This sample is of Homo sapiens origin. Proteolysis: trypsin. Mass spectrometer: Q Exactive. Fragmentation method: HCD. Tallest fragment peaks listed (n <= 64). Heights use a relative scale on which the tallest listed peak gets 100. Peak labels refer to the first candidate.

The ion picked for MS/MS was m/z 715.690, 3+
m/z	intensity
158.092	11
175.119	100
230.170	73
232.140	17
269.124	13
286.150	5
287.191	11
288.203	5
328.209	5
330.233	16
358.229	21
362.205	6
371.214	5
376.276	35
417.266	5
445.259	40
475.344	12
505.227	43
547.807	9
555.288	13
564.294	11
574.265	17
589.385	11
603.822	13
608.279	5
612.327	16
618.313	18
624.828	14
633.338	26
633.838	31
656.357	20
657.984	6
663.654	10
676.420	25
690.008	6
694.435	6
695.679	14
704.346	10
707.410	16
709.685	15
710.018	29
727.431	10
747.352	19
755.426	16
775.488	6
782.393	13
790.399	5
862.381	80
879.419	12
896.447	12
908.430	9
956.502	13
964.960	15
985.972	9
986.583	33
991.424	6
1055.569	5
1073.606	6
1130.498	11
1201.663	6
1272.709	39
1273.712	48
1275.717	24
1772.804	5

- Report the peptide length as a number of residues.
  16 residues long.

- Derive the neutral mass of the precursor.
  Taking the proton mass 1.00728 off the m/z and then multiplying by 3 gives 2144.048 Da.

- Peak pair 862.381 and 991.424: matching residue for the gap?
  The two peaks differ by 129.043; this matches glutamate (E), residue mass 129.043.

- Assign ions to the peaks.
  175.12 y1 | 505.23 b2 | 618.31 b3 | 747.35 b4 | 862.38 b5 | 991.42 b6 | 574.27 b7^2 | 879.42 b13^2 | 985.97 b15^2 | 158.09 y1-17 | 371.21 y3-17 | 782.39 y7-18 | 633.34 y11-18^2 | 1130.50 b7-17 | 362.21 a1 | 709.69 precursor-18^3 | 710.02 precursor-17^3 | 230.17 intact tag | 633.84 y11-18^2+i

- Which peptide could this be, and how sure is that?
  - (tmt)-C(cam)DLEDERVVPAEDGRR (0.99)
Apparently also in the isolation window: (tmt)-GASPNVSNVK(tmt) [z=2] - 358.23 b2 | 376.28 y1 | 445.26 b3 | 475.34 y2 | 589.39 y3 | 656.36 b5 | 676.42 y4 | 755.43 b6 | 775.49 y5 | 956.50 b8 | 986.58 y7 | 1055.57 b9